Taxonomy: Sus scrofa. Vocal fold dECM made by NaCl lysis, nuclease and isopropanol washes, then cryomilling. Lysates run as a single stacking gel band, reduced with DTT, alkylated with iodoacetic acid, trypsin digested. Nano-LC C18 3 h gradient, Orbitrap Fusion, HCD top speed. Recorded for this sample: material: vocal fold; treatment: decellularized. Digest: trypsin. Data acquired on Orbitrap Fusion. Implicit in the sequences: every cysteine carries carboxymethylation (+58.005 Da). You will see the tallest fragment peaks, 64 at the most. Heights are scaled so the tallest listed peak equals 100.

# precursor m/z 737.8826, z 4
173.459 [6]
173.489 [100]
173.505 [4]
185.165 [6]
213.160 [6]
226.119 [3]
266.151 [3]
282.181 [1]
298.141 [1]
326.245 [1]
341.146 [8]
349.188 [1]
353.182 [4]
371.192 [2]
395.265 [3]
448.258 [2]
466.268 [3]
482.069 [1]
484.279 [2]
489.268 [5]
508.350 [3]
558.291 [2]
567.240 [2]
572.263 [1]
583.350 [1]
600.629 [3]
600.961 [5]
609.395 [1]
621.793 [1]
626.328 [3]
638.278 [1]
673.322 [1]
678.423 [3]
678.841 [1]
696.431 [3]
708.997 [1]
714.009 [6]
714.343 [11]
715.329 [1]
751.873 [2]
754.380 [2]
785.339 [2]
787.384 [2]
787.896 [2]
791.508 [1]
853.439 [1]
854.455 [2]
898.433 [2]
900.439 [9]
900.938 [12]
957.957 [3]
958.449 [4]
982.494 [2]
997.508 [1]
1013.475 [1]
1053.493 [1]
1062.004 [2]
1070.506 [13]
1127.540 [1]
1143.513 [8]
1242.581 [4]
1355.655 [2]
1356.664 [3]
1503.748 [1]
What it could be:
  VLLPSVSIPQDPEAFLVCEVQHPSGTK (0.99)
PTMs: only the fixed ones | Precursor error: +0.4 ppm | Explained intensity: 47% | Bonds covered: 16 of 26 | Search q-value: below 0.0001 | Residues whose order the peaks leave open: V1-L2, P4-V6, P9-Q10, P12-E13, E19-V20, P23-K27
Identified fragments: 185.165: a2; 213.160: b2; 298.141: int PEA; 326.245: b3; 341.146: int PQD; 371.192: int PSVS; 484.279: int PSVSI; 489.268: y5; 558.291: int PEAFL; 567.240: int PQDPE; 572.263: y10++; 600.629: y16+++; 600.961: y16+++ M+1; 609.395: b6; 621.793: y11++; 626.328: y6; 638.278: int PQDPEA; 678.423: b7-H2O; 696.431: b7; 714.009: y19+++; 714.343: y19+++ M+1; 751.873: y13++; 754.380: y7; 787.384: y14++; 791.508: b8-H2O; 900.439: y16++; 900.938: y16++ M+1; 957.957: y17++; 982.494: y9; 1013.475: y18-NH3++; 1062.004: y19-NH3++; 1070.506: y19++; 1143.513: y10; 1242.581: y11; 1355.655: y12; 1356.664: y12 M+1